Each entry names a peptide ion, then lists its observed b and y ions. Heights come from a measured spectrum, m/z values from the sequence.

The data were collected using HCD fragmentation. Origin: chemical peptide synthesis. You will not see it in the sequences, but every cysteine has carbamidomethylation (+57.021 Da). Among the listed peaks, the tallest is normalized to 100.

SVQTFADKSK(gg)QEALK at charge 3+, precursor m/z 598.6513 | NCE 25
147.113	3	y1
187.108	24	b2
315.166	8	b3
331.234	2	y3
416.214	3	b4
523.304	4	y8++
563.282	2	b5
580.817	8	y9++
588.335	3	y5
616.336	23	y10++
689.870	32	y11++
740.394	82	y12++
804.423	100	y13++
917.505	3	y7

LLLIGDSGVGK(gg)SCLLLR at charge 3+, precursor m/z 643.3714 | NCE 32
175.119	20	y1
227.175	100	b2
288.203	20	y2
340.259	32	b3
401.287	17	y3
502.289	6	y7++
514.371	8	y4
530.800	12	y8++
580.334	5	y9++
608.845	7	y10++
652.361	20	y11++
674.402	18	y5
709.875	10	y12++
738.385	58	y13++
761.434	62	y6
769.445	2	b8
794.927	47	y14++
851.469	32	y15++
908.011	2	y16++
1003.572	16	y7
1060.593	86	y8
1159.662	8	y9
1216.683	13	y10
1303.715	8	y11
1418.742	3	y12
1475.763	14	y13

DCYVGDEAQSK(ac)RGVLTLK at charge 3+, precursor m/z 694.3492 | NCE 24
276.065	23	b2
439.128	18	b3
522.332	1	y9++
538.197	4	b4
621.880	3	y11++
686.401	7	y12++
743.915	7	y13++
772.426	100	y14++
821.960	59	y15++
903.491	78	y16++

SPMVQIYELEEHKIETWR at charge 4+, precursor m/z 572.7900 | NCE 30
175.119	5	y1
185.092	12	b2
316.133	9	b3
361.198	2	y2
415.201	17	b4
416.737	2	y6++
447.570	7	y10+++
462.246	12	y3
485.267	25	y7++
490.584	5	y11+++
543.260	42	b5
544.939	16	y12+++
549.788	14	y8++
566.624	1	b14+++
591.289	18	y4
614.309	44	y9++
656.344	45	b6
658.342	8	y15+++
670.852	81	y10++
702.023	2	y16+++
704.373	24	y5
734.373	5	y17+++
735.373	100	y11++
816.904	88	y12++
819.407	6	b7
832.468	23	y6
873.446	19	y13++
937.476	10	y14++
948.450	8	b8
969.526	9	y7
987.010	2	y15++

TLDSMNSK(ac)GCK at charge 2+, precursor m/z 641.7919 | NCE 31
147.113	4	y1
215.139	32	b2
307.143	6	y2
330.166	12	b3
364.165	19	y3
417.198	4	b4
433.697	1	y7++
477.213	1	y8++
534.270	10	y4
621.302	18	y5
735.345	31	y6
866.386	17	y7
953.418	35	y8
1068.445	100	y9
1181.529	2	y10